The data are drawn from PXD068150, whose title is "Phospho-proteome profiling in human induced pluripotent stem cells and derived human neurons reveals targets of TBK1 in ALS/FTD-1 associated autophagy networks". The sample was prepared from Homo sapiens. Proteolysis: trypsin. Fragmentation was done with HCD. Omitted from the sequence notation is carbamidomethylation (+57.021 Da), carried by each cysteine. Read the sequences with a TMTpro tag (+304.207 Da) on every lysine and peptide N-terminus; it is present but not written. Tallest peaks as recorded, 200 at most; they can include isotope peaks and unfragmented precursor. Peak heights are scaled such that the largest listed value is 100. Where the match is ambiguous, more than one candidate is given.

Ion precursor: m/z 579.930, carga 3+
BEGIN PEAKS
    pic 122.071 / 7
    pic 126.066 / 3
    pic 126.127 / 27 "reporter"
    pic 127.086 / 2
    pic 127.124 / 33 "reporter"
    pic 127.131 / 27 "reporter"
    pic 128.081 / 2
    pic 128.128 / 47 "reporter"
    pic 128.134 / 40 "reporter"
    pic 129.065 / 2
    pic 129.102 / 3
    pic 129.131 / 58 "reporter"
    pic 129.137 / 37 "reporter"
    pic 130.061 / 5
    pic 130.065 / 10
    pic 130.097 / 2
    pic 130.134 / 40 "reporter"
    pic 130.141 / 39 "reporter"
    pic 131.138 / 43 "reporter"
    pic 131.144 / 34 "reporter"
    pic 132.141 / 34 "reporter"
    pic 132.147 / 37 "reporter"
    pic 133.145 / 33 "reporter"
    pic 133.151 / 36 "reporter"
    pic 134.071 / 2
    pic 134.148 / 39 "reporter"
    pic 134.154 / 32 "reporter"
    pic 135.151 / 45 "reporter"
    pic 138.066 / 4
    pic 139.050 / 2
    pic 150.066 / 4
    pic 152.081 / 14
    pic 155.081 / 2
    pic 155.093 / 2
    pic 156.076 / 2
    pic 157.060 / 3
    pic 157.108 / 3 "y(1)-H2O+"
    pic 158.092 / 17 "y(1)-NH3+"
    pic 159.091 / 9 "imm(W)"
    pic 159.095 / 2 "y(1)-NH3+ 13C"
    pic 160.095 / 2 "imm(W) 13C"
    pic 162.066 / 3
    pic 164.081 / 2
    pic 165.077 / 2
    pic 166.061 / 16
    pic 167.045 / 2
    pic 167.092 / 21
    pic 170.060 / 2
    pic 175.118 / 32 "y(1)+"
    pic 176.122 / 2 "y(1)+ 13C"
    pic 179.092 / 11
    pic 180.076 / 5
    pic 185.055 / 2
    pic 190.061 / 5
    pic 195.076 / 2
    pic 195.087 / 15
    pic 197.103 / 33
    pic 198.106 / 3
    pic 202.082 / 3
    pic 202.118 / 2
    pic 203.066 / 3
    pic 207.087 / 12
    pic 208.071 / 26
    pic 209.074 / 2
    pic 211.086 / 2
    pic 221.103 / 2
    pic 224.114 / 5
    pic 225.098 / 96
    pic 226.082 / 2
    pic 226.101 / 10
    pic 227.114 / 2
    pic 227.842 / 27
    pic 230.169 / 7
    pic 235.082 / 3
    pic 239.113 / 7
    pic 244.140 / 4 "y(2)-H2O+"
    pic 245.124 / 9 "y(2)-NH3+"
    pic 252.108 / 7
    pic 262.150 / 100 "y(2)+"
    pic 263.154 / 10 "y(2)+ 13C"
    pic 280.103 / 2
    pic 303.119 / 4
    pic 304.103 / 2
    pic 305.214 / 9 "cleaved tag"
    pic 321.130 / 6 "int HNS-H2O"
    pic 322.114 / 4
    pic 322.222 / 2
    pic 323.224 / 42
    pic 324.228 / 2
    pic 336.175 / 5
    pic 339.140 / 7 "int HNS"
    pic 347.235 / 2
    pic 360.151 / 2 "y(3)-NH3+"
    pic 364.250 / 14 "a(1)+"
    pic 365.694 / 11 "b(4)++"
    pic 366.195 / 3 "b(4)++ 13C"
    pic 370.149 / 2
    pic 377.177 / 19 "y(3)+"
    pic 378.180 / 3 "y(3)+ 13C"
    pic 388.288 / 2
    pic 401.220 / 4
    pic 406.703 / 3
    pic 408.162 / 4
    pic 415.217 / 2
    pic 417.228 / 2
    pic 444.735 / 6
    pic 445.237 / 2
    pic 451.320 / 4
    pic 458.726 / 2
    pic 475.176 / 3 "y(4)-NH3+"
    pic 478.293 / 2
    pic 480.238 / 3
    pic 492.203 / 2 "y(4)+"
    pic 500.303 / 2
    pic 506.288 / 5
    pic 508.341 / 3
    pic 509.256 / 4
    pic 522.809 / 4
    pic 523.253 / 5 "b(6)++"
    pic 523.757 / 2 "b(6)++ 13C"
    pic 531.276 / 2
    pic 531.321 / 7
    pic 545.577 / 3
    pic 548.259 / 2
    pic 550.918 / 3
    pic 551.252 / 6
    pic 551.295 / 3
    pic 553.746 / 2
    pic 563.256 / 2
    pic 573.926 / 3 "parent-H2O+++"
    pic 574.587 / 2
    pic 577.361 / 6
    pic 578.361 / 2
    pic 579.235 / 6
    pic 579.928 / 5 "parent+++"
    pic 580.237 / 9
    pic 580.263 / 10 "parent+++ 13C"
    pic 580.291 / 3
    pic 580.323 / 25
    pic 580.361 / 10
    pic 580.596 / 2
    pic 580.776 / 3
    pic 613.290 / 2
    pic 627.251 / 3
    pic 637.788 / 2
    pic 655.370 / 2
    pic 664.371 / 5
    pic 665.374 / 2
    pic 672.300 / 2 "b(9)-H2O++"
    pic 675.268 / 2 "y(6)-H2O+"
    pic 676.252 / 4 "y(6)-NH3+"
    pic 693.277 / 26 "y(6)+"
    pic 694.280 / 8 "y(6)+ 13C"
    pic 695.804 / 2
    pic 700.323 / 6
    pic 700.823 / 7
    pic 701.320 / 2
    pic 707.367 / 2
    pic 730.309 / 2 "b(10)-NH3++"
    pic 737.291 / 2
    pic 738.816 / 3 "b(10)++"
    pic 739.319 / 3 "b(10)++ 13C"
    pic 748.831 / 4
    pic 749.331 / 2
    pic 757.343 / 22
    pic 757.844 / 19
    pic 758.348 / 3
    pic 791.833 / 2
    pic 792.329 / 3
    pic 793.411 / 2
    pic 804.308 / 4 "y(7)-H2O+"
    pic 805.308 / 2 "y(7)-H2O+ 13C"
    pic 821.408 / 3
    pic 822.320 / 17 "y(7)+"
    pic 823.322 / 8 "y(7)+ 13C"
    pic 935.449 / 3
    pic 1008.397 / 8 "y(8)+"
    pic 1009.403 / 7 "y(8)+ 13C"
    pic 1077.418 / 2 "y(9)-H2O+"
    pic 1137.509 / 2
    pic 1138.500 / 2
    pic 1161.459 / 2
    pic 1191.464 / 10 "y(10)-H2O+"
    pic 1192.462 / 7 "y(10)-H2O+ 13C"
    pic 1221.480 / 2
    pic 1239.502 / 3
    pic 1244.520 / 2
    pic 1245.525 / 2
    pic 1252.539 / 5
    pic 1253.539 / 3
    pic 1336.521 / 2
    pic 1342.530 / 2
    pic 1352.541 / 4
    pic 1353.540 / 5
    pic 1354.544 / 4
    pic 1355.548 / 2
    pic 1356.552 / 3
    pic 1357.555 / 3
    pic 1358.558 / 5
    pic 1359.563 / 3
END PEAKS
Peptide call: SHNSWENSDDSR
ID confidence: 99%
Modifications: only the fixed ones
Matched intensity: 58%
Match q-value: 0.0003
Source protein: Echinoderm microtubule-associated protein-like 4 (EML4, Q9HC35)
Stretches of unproven order: S1-S4, N7-S8